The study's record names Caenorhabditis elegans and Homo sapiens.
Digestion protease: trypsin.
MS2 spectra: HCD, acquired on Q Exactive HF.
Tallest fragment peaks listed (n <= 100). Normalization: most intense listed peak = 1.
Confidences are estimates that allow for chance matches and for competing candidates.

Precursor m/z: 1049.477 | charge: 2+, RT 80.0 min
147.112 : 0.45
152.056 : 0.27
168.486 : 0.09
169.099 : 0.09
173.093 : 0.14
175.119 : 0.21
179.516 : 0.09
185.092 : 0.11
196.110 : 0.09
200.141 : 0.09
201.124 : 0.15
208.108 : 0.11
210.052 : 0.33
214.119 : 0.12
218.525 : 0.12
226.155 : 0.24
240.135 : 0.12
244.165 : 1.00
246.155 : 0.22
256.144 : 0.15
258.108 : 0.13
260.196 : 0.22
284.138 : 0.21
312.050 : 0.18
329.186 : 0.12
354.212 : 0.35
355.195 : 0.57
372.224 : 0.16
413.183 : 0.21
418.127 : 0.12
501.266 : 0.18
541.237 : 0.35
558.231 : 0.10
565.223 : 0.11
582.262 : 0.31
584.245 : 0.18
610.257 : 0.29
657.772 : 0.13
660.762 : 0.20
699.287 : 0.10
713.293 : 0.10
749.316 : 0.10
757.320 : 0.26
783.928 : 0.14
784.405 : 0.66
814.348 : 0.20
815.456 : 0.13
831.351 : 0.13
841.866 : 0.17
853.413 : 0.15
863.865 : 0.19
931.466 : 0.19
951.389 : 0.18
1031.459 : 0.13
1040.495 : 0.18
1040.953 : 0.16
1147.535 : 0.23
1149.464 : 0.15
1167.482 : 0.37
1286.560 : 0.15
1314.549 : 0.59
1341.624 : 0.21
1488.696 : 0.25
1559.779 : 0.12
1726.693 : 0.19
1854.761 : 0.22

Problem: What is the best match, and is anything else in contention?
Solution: TAENGHFGHSEFPWEQPK
P(correct): 0.99

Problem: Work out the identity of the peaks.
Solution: y1 = 147.112 | b2 = 173.093 | y2-H2O = 226.155 | y2 = 244.165 | int(PW-CO) = 256.144 | int(EQ) = 258.108 | int(PW) = 284.138 | y3-H2O = 354.212 | y3-NH3 = 355.195 | y3 = 372.224 | int(PWE) = 413.183 | y4 = 501.266 | int(PWEQ) = 541.237 | a6 = 582.262 | b11++ = 584.245 | b6 = 610.257 | b12++ = 657.772 | b7 = 757.320 | y6 = 784.405 | b8 = 814.348 | b15++ = 863.865 | y7 = 931.466 | b9 = 951.389 | precursor-NH3++ = 1040.953 | y9 = 1147.535 | b11-H2O = 1149.464 | b11 = 1167.482 | a12 = 1286.560 | b12 = 1314.549 | y11 = 1341.624 | y12 = 1488.696 | b15 = 1726.693 | b16 = 1854.761

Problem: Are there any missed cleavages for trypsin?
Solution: No missed sites.

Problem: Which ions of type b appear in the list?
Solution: b2, b6, b7, b8, b9, b11, b12, b15 and b16.

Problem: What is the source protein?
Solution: Probable S-adenosylmethionine synthase 1 (sams-1, O17680, Caenorhabditis elegans), residues 361 to 378.

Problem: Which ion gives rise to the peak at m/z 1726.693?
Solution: At m/z 1726.693 the ion is b15, which denotes the first 15 residues (TAENGHFGHSEFPWE), charge 1+.